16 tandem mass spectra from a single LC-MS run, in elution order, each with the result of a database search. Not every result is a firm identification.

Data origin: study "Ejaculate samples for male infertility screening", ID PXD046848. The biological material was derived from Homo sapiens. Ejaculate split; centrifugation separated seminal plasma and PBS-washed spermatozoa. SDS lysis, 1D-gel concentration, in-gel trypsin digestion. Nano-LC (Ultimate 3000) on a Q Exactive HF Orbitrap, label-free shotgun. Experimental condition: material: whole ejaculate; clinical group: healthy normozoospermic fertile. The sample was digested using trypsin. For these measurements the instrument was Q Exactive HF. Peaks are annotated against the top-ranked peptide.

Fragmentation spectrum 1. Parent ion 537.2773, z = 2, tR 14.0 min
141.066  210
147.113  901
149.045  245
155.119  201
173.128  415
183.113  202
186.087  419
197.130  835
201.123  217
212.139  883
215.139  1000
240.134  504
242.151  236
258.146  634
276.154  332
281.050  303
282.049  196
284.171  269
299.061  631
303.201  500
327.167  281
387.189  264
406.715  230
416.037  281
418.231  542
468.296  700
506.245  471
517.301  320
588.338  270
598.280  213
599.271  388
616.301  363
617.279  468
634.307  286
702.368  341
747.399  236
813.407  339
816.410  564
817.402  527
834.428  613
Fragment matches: no ion series assigned
Proposed sequence: no reliable match
Observed mass: 1072.540 Da

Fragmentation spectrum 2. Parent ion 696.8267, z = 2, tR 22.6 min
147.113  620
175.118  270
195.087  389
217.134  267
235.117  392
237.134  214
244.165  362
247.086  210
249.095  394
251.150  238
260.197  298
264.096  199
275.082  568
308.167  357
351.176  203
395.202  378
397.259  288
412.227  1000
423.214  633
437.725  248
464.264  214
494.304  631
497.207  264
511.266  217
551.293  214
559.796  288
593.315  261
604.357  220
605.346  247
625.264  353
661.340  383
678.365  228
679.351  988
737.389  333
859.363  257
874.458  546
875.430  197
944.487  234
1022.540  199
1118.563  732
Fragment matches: y1 147.113; a2 247.086; y2 260.197; b2 275.082; y3 397.259; y7++ 437.725; y4 494.304; y8++ 511.266; y9++ 559.796; y5-NH3 605.346; y6 737.389; y7 874.458; y9 1118.563
Proposed sequence: NC[Carbamidomethyl]PFHDQPHLK (99%)
Modifications: carbamidomethylation on C2
Precursor mass error: -1.2 ppm
Backbone bonds with an ion: 8 of 10
Observed mass: 1391.639 Da

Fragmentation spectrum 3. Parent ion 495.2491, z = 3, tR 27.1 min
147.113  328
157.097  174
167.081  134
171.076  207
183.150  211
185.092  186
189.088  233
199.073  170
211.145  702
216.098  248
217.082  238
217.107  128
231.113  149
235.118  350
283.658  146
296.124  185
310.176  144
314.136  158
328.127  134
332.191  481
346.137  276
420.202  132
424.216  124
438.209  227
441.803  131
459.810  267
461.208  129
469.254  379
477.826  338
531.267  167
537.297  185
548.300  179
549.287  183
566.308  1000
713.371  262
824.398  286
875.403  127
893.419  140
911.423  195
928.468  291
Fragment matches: y1 147.113; int. PS[Dehydrated] 167.081; int. S[Dehydrated]E-CO 171.076; a2 183.150; int. S[Dehydrated]E 199.073; b2 211.145; int. SQ 216.098; int. PH 235.118; y5++ 283.658; int. PS[Dehydrated]E 296.124; y3 332.191; int. PHGQ 420.202; y4 469.254; y5-NH3 549.287; y5 566.308; y6 713.371; y7-NH3 824.398; y8 928.468
Proposed sequence: LPS[Dehydrated]EFSQFPHGQK (45%); else LPSE[Dehydrated]FSQFPHGQK (40%)
Observed mass: 1482.725 Da

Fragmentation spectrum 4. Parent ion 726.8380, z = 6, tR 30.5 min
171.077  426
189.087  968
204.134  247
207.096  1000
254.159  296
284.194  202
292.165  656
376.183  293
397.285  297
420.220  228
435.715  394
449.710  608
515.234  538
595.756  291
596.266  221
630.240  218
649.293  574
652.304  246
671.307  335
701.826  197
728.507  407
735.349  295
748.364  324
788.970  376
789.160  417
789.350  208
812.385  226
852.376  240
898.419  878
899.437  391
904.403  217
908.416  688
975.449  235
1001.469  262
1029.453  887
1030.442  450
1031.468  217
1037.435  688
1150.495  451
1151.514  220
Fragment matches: y2-H2O 189.087; y2 207.096; b2 292.165; b3 420.220; y5-NH3 515.234; b10++ 595.756; y10-H2O++ 596.266; b11++ 652.304; b17+++ 671.307; b12++ 701.826; b7 852.376; y9-NH3 1029.453
Proposed sequence: YKQESSESHNIVITEHEVAQDDHLTQQYNEDRN[Deamidated]PIST (15%); else YKQESSESHNIVITEHEVAQDDHLTQQYNEDR[Deamidated]NPIST (10%); else YKQESSESHNIVITEHEVAQDDHLTQQYNEDRNPIST selected as M+1 (10%); else YKQESSESHNIVITEHEVAQDDHLTQQYN[Deamidated]EDRNPIST (10%)
Observed mass: 4354.984 Da

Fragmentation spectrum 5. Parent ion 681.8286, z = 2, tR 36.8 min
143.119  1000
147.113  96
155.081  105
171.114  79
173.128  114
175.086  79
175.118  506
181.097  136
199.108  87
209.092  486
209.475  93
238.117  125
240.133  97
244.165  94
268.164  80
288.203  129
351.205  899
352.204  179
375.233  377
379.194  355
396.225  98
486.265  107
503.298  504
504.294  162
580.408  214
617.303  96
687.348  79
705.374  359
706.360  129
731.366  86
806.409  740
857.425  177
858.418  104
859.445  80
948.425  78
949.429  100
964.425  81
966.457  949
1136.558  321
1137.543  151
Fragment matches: int. GL-CO 143.119; int. PG 155.081; int. GL 171.114; y1 175.118; a2 199.108; b2-H2O 209.092; int. PGL 268.164; y2 288.203; y3 375.233; b4-H2O 379.194; y4-NH3 486.265; y4 503.298; y10++ 617.303; y5-H2O 687.348; y5 705.374; y6 806.409; y7-H2O 948.425; y7-NH3 949.429; y7 966.457; y9 1136.558
Proposed sequence: EPGLC[Carbamidomethyl]TW[Oxidation]QSLR (90%)
Modifications: carbamidomethylation on C5 and oxidation on W7
Precursor mass error: +2.1 ppm
Backbone bonds with an ion: 9 of 10
Observed mass: 1361.643 Da

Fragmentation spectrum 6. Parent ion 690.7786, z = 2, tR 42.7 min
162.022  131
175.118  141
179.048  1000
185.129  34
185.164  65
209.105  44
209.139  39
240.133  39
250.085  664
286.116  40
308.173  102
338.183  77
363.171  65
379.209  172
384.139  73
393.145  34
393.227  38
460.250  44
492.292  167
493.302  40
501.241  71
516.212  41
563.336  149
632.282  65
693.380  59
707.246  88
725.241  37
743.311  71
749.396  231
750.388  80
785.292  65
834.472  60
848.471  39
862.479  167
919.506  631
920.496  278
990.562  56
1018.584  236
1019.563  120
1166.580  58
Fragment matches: y1 175.118; y2 338.183; y5-H2O++ 384.139; y5++ 393.145; y3 501.241; y7++ 516.212; y4 632.282; y5 785.292
Proposed sequence: GEYFVEMYYR with an aluminium ion in place of three protons (+23.958 Da); the site is not settled (40%)
Observed mass: 1379.543 Da

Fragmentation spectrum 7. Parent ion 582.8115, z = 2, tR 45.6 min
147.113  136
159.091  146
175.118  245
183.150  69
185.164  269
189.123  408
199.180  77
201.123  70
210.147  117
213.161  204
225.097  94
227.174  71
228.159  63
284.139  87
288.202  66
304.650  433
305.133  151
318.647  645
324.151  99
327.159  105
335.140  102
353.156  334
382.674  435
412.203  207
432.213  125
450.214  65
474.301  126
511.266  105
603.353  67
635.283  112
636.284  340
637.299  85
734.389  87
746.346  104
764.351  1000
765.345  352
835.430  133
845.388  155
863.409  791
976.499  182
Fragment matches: immonium W 159.091; int. VL-CO 185.164; y2 189.123; int. VL 213.161; b2 225.097; int. PW 284.139; b5++ 318.647; b3-H2O 335.140; b3 353.156; b6++ 382.674; b7++ 432.213; b4 450.214; int. PWQV 511.266; b5 636.284; b6-H2O 746.346; b6 764.351; b7 863.409; b8 976.499
Proposed sequence: HSQPWQVLVA (99%)
Modifications: none
Precursor mass error: -0.3 ppm
Backbone bonds with an ion: 7 of 9
Observed mass: 1163.608 Da

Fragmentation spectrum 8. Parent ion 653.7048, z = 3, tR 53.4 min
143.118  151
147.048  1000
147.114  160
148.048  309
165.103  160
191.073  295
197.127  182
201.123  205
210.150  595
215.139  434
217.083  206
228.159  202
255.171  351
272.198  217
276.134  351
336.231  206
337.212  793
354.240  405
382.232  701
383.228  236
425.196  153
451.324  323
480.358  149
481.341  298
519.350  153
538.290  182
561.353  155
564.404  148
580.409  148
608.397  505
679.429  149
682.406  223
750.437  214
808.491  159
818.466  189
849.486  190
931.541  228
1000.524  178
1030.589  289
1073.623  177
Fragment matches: no ion series assigned
Proposed sequence: unknown
Observed mass: 1958.093 Da

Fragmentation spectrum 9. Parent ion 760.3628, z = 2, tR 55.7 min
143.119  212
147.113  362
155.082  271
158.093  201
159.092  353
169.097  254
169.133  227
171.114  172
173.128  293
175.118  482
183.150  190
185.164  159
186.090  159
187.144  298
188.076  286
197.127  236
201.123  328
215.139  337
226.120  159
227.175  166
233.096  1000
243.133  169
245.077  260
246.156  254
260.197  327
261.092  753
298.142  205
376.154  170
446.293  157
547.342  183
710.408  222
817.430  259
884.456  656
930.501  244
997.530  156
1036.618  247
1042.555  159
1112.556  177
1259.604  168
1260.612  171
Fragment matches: y1 147.113; a2 233.096; y2 260.197; b2 261.092; y4 446.293; y5 547.342; y6 710.408; y7 884.456; y8 997.530; y9 1112.556
Proposed sequence: MEFDIC[Propionamide]YTSVLK (90%)
Modifications: propionamide on C6
Precursor mass error: +0.8 ppm
Backbone bonds with an ion: 9 of 11
Observed mass: 1518.711 Da

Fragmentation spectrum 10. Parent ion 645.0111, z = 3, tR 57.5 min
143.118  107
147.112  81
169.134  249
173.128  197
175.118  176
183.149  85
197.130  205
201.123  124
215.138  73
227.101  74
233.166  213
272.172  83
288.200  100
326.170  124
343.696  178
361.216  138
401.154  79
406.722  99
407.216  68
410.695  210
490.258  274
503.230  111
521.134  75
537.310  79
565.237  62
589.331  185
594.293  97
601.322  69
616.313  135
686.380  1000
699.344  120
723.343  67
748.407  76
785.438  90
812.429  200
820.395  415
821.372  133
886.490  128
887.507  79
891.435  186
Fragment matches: y1 147.112; y7++ 410.695; b4 503.230; y5 594.293; b5 616.313; y6 723.343; b7-H2O 812.429; y7 820.395; y8 891.435
Proposed sequence: IC[Carbamidomethyl]TQLLTLVAPEC[Propionamide]SVSK (35%)
Observed mass: 1932.011 Da

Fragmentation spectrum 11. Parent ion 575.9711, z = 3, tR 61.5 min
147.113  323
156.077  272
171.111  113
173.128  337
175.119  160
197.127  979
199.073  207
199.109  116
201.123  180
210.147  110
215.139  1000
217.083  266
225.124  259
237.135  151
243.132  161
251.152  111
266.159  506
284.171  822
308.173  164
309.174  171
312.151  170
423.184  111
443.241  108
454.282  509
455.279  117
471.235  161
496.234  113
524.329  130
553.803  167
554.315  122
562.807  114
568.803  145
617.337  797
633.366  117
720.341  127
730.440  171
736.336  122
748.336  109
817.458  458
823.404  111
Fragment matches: y1 147.113; int. GI 171.111; int. LS-CO 173.128; int. LS 201.123; a2 215.139; b2-H2O 225.124; b2 243.132; int. IH 251.152; y2 284.171; int. GIH 308.173; y5++ 309.174; b3-H2O 312.151; y4 454.282; int. YGIH 471.235; y5 617.337; y7 817.458
Proposed sequence: ELSELSLLSLYGIHK, carrying an aluminium ion in place of three protons (+23.958 Da) at an undetermined site (40%)
Observed mass: 1724.891 Da

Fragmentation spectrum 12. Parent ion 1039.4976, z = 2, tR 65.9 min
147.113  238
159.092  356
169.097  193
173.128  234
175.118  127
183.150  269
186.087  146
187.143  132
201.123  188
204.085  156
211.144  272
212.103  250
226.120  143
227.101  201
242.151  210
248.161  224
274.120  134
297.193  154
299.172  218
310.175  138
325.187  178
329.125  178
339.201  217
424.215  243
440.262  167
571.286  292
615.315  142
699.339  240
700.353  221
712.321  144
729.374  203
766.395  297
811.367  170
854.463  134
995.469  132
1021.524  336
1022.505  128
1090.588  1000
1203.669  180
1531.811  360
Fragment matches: y1 147.113; immonium W 159.092; y2 248.161; b2 274.120; int. PC[Carbamidomethyl]A 329.125; y13++ 766.395; y9 1090.588; y10 1203.669; y13 1531.811
Proposed sequence: SWGSEPC[Carbamidomethyl]ALPERPSLYTK (85%)
Modifications: carbamidomethylation on C7
Precursor mass error: -6.4 ppm
Backbone bonds with an ion: 6 of 17
Observed mass: 2076.981 Da

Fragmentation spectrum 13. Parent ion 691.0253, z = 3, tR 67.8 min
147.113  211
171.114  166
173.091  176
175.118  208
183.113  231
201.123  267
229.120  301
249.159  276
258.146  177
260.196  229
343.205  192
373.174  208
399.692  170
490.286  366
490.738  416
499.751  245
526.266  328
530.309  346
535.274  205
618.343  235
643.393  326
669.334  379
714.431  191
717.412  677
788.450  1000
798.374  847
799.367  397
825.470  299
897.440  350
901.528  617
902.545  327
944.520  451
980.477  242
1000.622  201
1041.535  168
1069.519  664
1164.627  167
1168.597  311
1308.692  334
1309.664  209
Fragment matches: no ion series assigned
Proposed sequence: not identified
Observed mass: 2070.054 Da

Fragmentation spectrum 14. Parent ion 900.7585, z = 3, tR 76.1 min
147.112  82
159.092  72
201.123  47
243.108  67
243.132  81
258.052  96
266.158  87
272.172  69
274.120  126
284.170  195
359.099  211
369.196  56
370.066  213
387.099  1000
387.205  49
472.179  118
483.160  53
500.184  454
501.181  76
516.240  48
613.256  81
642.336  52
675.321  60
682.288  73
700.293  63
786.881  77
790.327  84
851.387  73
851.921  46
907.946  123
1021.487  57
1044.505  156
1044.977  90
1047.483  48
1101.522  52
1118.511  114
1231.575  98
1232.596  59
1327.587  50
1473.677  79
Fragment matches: y1 147.112; immonium W 159.092; int. LS 201.123; int. NQ 243.108; int. EL 243.132; b2 258.052; y2-H2O 266.158; y2 284.170; a3 359.099; b3-NH3 370.066; b3 387.099; b4-NH3 483.160; b4 500.184; int. SWLE 516.240; b5 613.256; y5 675.321; b6-H2O 682.288; b6 700.293; y13++ 786.881; y6 790.327; y14++ 851.387; y15++ 907.946; y17++ 1044.505; y8 1047.483; y9 1118.511; y10 1231.575; y12 1473.677
Proposed sequence: C[Carbamidomethyl]N[Ammonia-loss]ELLSWLEVNQLAEKDEFDHK (75%)
Observed mass: 2699.254 Da

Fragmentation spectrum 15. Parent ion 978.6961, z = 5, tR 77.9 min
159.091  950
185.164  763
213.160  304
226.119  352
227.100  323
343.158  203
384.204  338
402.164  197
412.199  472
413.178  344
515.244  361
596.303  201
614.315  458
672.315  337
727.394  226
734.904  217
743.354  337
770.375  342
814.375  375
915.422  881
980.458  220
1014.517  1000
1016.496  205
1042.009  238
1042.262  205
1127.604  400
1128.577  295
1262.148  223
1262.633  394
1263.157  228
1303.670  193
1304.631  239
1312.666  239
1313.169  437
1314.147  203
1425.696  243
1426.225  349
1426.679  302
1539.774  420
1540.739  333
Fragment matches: immonium W 159.091; a2 185.164; b2 213.160; int. PGA 226.119; int. PWQ 412.199; b7-H2O 596.303; b7 614.315; y5 672.315; b8 727.394; y6 743.354; y13++ 770.375; y7 814.375; y8 915.422; y9 1014.517; y10 1127.604; y12-NH3 1425.696; y13 1539.774; y42+++ 1540.739
Proposed sequence: IVGGESALPGAWPWQVSLHVQNVHVC[Carbamidomethyl]GGSIITPEWIVTAAHC[Carbamidomethyl]VEK (90%)
Modifications: carbamidomethylation on C26 and carbamidomethylation on C42
Precursor mass error: -2.9 ppm
Backbone bonds with an ion: 11 of 44
Observed mass: 4888.444 Da

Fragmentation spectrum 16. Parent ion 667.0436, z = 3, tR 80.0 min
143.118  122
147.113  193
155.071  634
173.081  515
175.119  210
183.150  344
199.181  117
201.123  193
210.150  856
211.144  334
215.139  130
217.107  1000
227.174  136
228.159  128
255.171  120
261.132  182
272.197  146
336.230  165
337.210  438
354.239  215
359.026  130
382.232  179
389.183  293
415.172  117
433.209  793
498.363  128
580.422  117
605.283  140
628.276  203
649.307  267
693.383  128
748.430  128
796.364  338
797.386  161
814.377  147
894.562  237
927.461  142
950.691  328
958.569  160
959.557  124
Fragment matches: y1 147.113; b3 415.172; b6 628.276; y6 748.430; b8-H2O 796.364; b8 814.377; y8-CH4SO 894.562; b9 927.461; y8 958.569
Proposed sequence: NHYGGVVSLIPLILDLM[Oxidation]K selected as M+1 (80%)
Observed mass: 1998.109 Da (M+1 peak)